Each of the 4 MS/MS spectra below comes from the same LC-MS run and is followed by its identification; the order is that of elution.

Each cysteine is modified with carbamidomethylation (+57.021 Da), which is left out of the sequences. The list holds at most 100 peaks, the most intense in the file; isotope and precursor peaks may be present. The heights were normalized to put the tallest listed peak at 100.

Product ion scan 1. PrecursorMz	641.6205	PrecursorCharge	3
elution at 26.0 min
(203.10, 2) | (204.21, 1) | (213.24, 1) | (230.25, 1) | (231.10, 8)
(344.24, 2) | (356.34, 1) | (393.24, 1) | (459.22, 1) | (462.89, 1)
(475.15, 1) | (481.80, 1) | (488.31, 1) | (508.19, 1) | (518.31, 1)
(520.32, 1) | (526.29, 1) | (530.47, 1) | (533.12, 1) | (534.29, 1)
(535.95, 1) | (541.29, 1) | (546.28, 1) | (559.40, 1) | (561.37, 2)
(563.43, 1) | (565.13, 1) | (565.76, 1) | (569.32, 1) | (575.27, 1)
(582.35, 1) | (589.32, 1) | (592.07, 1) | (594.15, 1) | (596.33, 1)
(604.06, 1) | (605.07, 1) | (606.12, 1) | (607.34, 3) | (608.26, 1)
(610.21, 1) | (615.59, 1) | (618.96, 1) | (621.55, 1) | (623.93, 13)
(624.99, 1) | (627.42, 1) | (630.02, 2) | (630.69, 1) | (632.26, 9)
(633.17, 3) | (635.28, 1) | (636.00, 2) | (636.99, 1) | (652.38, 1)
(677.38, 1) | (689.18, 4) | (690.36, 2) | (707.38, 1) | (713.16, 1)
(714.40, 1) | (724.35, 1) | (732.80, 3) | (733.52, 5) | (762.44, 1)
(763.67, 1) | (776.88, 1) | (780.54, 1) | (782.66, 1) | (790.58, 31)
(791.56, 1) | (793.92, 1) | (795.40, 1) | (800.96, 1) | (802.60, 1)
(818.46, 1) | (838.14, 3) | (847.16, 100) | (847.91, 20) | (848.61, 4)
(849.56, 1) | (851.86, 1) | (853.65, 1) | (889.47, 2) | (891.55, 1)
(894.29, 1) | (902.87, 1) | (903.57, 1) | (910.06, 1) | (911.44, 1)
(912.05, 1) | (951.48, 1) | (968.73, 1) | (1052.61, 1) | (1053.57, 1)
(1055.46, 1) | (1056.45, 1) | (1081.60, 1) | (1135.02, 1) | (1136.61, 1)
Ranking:
  TEIDSMPEEMDEVNRK (prob. 90%)
Error: -0.0 ppm
Species: Eubacterium limosum
What each peak is:
- a2, 203.10
- b2, 231.10
- y10²⁺, 623.93
- prec-H2O³⁺, 636.00
- y11²⁺, 689.18
- y12²⁺, 732.80
- y13²⁺, 790.58
- y14-H2O²⁺, 838.14
- y14²⁺, 847.16

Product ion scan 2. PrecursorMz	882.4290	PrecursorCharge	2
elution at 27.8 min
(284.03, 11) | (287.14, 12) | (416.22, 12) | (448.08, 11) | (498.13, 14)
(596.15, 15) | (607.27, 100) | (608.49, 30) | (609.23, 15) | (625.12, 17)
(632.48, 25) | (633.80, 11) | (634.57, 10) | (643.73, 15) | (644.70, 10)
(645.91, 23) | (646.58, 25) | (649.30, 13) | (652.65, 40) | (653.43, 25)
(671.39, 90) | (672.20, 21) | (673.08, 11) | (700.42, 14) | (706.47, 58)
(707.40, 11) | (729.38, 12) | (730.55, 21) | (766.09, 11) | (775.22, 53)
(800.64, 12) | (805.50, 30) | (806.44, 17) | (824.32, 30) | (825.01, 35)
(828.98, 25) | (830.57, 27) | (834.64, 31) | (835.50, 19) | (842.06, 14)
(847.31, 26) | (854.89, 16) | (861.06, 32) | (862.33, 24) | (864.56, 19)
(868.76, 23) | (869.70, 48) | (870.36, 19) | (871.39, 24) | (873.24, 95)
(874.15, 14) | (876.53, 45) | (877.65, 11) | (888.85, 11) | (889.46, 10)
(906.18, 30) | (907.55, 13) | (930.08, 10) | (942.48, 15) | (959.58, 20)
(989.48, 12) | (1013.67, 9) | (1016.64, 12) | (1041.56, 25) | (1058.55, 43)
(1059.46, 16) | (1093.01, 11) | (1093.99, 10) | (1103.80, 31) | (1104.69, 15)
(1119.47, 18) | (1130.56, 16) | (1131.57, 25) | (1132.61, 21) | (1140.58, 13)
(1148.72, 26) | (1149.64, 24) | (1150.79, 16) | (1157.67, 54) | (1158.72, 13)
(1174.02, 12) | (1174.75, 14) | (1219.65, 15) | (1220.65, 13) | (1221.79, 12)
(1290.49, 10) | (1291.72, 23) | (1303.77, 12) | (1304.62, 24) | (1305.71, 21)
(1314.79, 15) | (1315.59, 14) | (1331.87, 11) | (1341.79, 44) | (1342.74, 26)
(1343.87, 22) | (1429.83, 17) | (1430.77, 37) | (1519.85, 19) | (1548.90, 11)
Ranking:
  IMTDEANIAVVSSEER (prob. 99%)
Error: +1.5 ppm
What each peak is:
- y3-NH3, 416.22
- y5, 607.27
- y12²⁺, 652.65
- y6, 706.47
- y6+i, 707.40
- b7, 775.22
- y7, 805.50
- y7+i, 806.44
- b8-NH3, 871.39
- prec-H2O²⁺, 873.24
- y8, 876.53
- y8+i, 877.65
- b9-NH3, 942.48
- b9, 959.58
- y9, 989.48
- b10-NH3, 1041.56
- b10, 1058.55
- b10+i, 1059.46
- y10, 1103.80
- y10+i, 1104.69
- b11-NH3, 1140.58
- b11, 1157.67
- b11+i, 1158.72
- y11, 1174.75
- y12, 1303.77
- b13-NH3, 1314.79
- b13-NH3+i, 1315.59
- b13, 1331.87
- y14, 1519.85

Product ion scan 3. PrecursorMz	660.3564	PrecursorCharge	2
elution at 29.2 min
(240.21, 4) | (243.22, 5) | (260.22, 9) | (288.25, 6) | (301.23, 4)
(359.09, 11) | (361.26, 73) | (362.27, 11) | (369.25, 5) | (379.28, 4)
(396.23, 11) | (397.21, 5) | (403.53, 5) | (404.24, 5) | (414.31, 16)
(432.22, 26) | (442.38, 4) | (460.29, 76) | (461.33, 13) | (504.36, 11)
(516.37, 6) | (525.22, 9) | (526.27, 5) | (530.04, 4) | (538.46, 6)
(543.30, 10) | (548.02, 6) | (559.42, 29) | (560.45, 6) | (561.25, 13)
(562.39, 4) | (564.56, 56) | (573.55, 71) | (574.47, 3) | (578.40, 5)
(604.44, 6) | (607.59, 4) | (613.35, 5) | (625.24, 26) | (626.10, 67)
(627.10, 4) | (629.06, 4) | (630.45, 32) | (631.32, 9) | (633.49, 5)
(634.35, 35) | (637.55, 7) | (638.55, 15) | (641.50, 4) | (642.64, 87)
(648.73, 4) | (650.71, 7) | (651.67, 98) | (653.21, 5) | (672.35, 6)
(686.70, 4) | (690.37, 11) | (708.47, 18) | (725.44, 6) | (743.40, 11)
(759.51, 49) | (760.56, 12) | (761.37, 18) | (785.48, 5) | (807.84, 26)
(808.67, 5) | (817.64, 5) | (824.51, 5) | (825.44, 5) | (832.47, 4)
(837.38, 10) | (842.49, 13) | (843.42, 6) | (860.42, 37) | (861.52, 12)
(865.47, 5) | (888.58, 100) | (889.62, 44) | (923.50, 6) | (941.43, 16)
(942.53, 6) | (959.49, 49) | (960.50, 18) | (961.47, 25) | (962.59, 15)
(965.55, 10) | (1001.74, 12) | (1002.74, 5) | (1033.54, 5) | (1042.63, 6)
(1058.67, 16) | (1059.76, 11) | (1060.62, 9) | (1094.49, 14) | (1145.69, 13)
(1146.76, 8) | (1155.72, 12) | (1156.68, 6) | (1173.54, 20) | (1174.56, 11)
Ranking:
  SSSGLEEAVVTLK (prob. 99%)
Error: +0.2 ppm
Species: Eubacterium limosum
What each peak is:
- y2-NH3, 243.22
- y2, 260.22
- b4-H2O, 301.23
- y3, 361.26
- y3+i, 362.27
- a5, 404.24
- b5-H2O, 414.31
- b5, 432.22
- y4-H2O, 442.38
- y4, 460.29
- y4+i, 461.33
- b6-H2O, 543.30
- y5, 559.42
- y5+i, 560.45
- b6, 561.25
- b6+i, 562.39
- y11²⁺, 573.55
- y6-NH3, 613.35
- y6, 630.45
- y6+i, 631.32
- prec-H2O²⁺, 651.67
- b7-H2O, 672.35
- b7, 690.37
- b8-H2O, 743.40
- y7, 759.51
- y7+i, 760.56
- b8, 761.37
- a9, 832.47
- b9-H2O, 842.49
- b9-H2O+i, 843.42
- b9, 860.42
- b9+i, 861.52
- y8, 888.58
- y8+i, 889.62
- b10-H2O, 941.43
- b10-H2O+i, 942.53
- b10, 959.49
- b10+i, 960.50
- y9, 1001.74
- y9+i, 1002.74
- y10, 1058.67
- y10+i, 1059.76
- y11, 1145.69
- y11+i, 1146.76
- b12, 1173.54
- b12+i, 1174.56

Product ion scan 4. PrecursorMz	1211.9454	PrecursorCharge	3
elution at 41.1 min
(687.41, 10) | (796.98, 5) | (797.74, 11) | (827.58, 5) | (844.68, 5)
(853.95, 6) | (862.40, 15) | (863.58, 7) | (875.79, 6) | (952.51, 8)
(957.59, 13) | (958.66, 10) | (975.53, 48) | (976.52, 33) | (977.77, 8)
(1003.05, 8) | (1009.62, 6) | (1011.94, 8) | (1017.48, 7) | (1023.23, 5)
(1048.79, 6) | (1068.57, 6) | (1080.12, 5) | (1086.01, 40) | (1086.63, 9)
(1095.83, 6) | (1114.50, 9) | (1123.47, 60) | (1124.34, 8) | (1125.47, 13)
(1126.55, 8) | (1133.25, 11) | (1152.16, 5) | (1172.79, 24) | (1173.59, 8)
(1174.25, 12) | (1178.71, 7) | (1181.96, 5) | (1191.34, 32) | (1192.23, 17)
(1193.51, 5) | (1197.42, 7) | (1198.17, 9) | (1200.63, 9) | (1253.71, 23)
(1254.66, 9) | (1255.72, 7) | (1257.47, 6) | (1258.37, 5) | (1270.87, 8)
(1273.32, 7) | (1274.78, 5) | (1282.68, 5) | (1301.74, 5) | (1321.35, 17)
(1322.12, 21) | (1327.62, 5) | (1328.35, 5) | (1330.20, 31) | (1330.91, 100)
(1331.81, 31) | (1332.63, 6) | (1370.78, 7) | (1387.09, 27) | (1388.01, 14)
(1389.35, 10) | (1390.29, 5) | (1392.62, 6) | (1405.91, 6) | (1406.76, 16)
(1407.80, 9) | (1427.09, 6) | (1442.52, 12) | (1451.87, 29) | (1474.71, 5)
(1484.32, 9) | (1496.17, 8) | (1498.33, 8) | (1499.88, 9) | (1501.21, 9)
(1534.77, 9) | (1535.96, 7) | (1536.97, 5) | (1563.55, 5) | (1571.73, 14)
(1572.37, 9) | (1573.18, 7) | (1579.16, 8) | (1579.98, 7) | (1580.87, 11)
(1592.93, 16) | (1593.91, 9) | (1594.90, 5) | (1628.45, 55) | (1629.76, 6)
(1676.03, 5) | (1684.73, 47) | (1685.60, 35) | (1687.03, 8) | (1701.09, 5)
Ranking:
  FTGQEAVELPGQIELSGGDLPEIKPGDSFEILFT (prob. 99%)
Error: +0.2 ppm
What each peak is:
- y14²⁺, 796.98
- b8, 862.40
- b8+i, 863.58
- b9-H2O, 957.59
- b9-H2O+i, 958.66
- b9, 975.53
- b9+i, 976.52
- y10 or b22-H2O²⁺, 1125.47
- b23²⁺, 1191.34
- y11, 1253.71
- y11+i, 1254.66
- y25-H2O²⁺, 1321.35
- y25²⁺, 1330.20
- b13, 1370.78
- y26²⁺, 1387.09
- b14, 1499.88
- y28²⁺, 1501.21
- b30²⁺, 1571.73
- y14, 1592.93
- y14+i, 1593.91
- b32²⁺, 1684.73

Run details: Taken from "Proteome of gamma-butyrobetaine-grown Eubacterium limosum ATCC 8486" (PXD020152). Sample from Eubacterium limosum. Proteome of Eubacterium limosum grown on gamma-butyrobetaine to identify enzymes for its demethylation. Four biological replicate cultures were analyzed; comparison to lactate-grown cells comes from earlier datasets. Sample conditions: strain: ATCC 8486; genome: CP019962.1; material: cells; treatment: gamma-butyrobetaine as growth substrate; dose: 50 mM; medium: defined anaerobic low salt medium. The proteins were cleaved with trypsin. Instrument: Orbitrap Fusion. Fragment masses are of low resolution, good to about 0.5 m/z.